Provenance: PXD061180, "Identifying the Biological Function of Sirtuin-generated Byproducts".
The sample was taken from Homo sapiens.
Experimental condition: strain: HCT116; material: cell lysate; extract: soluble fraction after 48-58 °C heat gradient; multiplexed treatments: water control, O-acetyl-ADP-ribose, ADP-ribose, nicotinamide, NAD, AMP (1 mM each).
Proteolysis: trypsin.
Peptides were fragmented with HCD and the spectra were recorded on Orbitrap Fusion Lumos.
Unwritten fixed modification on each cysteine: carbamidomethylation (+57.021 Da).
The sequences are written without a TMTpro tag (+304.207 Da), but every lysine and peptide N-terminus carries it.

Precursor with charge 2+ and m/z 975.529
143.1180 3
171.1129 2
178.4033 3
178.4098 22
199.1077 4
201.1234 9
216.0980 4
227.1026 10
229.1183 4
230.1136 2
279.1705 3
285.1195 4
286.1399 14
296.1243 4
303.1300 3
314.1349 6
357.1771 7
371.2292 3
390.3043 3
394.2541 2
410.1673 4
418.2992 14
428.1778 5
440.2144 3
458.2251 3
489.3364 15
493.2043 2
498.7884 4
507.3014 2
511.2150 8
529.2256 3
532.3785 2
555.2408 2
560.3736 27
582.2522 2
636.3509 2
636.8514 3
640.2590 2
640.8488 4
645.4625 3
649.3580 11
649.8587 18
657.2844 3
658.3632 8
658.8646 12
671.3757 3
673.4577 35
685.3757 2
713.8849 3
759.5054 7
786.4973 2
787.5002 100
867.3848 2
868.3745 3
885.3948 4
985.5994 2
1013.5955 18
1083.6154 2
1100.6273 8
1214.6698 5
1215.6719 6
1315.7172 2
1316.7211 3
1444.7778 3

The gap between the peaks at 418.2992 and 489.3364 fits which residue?
The gap comes to 71.0372. The residue that fits is alanine (A), residue mass 71.0371.

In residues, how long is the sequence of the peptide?
Residue count: 16.

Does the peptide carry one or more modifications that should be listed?
Nope.

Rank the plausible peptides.
LAALNPESNTAGLDIF, probability 99%

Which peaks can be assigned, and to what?
143.1180 -> GL-28 internal, 171.1129 -> GL internal, 199.1077 -> PE-28 internal, 201.1234 -> LD-28 internal, 216.0980 -> NT internal, 227.1026 -> PE internal, 229.1183 -> LD internal, 230.1136 -> TAG internal, 279.1705 -> y2, 285.1195 -> SNT-18 internal, 286.1399 -> GLD internal, 296.1243 -> PES-18 internal, 303.1300 -> SNT internal, 314.1349 -> PES internal, 357.1771 -> AGLD internal, 390.3043 -> a1, 418.2992 -> b1, 428.1778 -> NPES internal, 489.3364 -> b2, 529.2256 -> PESNT internal, 532.3785 -> a3, 560.3736 -> b3, 645.4625 -> a4, 673.4577 -> b4, 759.5054 -> a5, 787.5002 -> b5, 985.5994 -> a7, 1013.5955 -> b7, 1100.6273 -> b8, 1214.6698 -> b9, 1215.6719 -> b9 M+1, 1315.7172 -> b10, 1316.7211 -> b10 M+1

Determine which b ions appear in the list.
b1, b2, b3, b4, b5, b7, b8, b9 and b10.

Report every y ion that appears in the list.
y2.

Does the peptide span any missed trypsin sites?
Zero.